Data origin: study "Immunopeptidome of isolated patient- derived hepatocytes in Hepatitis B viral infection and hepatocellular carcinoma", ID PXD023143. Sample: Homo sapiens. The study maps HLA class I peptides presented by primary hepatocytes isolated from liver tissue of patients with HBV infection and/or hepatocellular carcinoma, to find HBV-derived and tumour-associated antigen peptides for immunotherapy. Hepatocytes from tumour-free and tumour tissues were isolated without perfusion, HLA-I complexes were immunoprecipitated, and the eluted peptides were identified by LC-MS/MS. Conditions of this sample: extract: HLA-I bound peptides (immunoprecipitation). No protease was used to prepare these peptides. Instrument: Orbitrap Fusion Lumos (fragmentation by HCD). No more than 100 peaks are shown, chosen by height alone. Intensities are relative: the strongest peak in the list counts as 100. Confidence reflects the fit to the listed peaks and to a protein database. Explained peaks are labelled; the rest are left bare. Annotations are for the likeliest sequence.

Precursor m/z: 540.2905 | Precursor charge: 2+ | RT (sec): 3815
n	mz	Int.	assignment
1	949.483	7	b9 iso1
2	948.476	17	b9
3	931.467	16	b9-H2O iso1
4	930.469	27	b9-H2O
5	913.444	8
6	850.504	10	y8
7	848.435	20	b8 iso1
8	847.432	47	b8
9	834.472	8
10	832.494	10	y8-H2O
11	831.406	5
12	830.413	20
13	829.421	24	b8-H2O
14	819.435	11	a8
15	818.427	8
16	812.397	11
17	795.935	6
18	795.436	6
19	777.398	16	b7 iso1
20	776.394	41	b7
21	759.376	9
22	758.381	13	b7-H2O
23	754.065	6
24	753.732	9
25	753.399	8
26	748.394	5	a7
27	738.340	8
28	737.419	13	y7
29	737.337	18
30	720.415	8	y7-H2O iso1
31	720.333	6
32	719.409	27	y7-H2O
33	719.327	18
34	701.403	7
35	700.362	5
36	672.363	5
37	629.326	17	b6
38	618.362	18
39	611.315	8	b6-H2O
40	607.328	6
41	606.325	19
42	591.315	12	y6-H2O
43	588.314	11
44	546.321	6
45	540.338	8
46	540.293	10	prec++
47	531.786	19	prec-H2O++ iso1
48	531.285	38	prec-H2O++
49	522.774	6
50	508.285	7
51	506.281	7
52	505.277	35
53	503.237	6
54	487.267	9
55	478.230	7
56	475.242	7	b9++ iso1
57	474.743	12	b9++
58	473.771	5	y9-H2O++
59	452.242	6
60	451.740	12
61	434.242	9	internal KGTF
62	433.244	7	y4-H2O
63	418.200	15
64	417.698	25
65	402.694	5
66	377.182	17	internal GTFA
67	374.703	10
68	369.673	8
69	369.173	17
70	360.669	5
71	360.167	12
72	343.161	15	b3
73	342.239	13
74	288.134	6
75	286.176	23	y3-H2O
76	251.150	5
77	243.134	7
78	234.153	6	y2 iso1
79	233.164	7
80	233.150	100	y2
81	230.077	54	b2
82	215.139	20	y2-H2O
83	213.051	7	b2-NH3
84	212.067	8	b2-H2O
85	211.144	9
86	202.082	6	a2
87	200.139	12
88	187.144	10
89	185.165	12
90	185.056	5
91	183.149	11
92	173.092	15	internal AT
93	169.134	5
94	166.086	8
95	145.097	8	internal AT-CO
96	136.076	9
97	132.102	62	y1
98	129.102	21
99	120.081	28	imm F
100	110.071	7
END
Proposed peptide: DNLKGTFATL
Confidence: 0.99
Calculated mass: 1078.5659 Da
Precursor mass error: +0.5 ppm
Bond coverage: 6 of 9
Source protein: Hemoglobin subunit beta (HBB, P68871)
Order not fixed by the main ion series: D1-N2, K4-T6